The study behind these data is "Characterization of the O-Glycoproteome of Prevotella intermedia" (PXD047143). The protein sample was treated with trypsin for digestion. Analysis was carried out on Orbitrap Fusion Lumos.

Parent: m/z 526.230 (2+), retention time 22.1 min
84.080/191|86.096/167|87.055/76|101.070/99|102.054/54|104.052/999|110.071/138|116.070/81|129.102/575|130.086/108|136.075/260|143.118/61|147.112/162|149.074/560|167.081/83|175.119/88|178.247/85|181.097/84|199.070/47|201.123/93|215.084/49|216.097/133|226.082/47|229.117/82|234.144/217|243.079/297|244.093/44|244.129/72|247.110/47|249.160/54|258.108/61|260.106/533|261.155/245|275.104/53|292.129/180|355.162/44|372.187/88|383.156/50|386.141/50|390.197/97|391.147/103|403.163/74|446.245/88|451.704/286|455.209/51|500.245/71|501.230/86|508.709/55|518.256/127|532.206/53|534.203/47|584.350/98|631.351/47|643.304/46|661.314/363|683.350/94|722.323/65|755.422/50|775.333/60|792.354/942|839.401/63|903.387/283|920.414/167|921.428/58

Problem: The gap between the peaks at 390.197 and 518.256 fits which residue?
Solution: The residue mass of glutamine (Q) is 128.059, which matches the gap of 128.059.

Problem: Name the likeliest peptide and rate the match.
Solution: MQME(+14.02)QENK
Confidence in the match: 90%
Alternatives: none close

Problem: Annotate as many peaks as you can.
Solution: {"84.080": "imm K-17", "87.055": "imm N", "101.070": "imm Q", "102.054": "imm E", "104.052": "imm M", "129.102": "y1-18", "130.086": "y1-17", "147.112": "y1", "216.097": "internal-EN-28", "226.082": "internal-EN-18", "243.079": "b2-17", "244.093": "internal-EN", "244.129": "y2-17", "247.110": "internal-ME(+14.02)-28", "258.108": "internal-QE", "260.106": "b2", "261.155": "y2", "275.104": "internal-ME(+14.02)", "372.187": "y3-18", "390.197": "y3", "391.147": "b3", "403.163": "internal-QME(+14.02)", "451.704": "y7-18^2+", "500.245": "y4-18", "501.230": "y4-17", "518.256": "y4", "532.206": "internal-ME(+14.02)QE", "534.203": "b4", "643.304": "y5-18", "661.314": "y5", "775.333": "y6-17", "792.354": "y6", "903.387": "y7-17", "920.414": "y7"}

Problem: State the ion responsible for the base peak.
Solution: The peak at m/z 104.052 belongs to imm M, i.e. the immonium ion of methionine.

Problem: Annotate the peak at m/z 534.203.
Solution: Peak at m/z 534.203, assigned b4: the first 4 residues (MQME), charge 1+.

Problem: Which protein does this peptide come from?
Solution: Polysaccharide biosynthesis/export protein (PIOMA14_I_0091, A0A0S3UGE9), residues 698 to 705 (not unique: other genes encoding it, 12).

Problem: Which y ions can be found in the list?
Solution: y1, y2, y3, y4, y5, y6 and y7.